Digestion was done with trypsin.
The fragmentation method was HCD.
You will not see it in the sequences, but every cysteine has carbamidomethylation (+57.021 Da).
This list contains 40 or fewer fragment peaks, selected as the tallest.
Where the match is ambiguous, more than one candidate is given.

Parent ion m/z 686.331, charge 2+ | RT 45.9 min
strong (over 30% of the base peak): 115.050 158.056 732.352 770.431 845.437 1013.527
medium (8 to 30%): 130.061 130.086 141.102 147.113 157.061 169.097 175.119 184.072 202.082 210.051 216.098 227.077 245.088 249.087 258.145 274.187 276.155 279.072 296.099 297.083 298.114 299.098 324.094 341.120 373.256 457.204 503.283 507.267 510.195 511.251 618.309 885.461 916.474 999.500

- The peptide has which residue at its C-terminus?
  That is lysine (K).

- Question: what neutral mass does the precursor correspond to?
  Neutral mass = 2 × (m/z − 1.00728) = 1370.647 Da.

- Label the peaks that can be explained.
  147.113: y1, 276.155: y2, 503.283: y4, 618.309: y5, 732.352: y6, 845.437: y7, 916.474: y8, 1013.527: y9, 507.267: y9²⁺, 158.056: b1, 245.088: b2, 130.086: y1-NH3, 258.145: y2-H2O, 227.077: b2-H2O, 341.120: b3-H2O, 510.195: b5-NH3, 130.061: a1, 141.102: int(PA-CO), 169.097: int(PA), 184.072: int(SN-H2O), 202.082: int(SN), 457.204: int(LNDN), 511.251: int(PALND)

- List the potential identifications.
  * [Carbamyl]-NSNPALNDNLEK, probability 99%

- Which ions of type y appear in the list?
  y1, y2, y4, y5, y6, y7, y8 and y9.

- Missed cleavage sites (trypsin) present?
  It has none.

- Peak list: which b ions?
  b1 and b2.

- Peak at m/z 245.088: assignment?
  It is b2 at m/z 245.088: the first 2 residues (NS), charge 1+.